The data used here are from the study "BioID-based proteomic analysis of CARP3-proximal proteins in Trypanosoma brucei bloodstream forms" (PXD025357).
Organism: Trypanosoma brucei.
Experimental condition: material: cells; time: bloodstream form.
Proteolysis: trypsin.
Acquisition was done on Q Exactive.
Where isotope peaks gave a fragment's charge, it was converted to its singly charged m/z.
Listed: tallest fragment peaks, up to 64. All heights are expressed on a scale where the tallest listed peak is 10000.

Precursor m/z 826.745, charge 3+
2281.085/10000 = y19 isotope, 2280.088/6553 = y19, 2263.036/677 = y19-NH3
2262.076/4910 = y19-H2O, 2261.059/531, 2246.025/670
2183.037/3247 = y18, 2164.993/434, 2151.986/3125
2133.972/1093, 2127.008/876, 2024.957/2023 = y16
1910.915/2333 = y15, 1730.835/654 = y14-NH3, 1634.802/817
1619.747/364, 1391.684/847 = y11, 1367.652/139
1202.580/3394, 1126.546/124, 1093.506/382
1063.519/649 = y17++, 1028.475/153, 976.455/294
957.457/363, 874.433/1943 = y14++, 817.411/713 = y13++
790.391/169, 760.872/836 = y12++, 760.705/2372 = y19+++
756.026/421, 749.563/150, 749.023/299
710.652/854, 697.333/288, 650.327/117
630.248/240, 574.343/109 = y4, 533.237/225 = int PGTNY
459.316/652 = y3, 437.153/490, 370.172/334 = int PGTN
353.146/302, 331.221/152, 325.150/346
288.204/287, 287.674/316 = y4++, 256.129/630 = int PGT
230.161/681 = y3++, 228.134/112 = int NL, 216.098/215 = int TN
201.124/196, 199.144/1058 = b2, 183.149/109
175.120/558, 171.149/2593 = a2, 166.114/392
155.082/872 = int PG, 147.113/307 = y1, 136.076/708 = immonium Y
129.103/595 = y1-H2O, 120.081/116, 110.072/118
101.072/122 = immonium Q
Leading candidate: VVPGTNYNLEIQC[Carbamidomethyl]GMIDDRRK
Confidence: near certain
Mods: carbamidomethylation on C13; Theoretical neutral mass: 2477.2155 Da; Bond coverage: 12 of 20; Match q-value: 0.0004; From protein: Sodium stibogluconate resistance protein (Tb07.27E10.660, Q57ZF5); Organism: Trypanosoma brucei; Residues the ladder does not order: I11-D17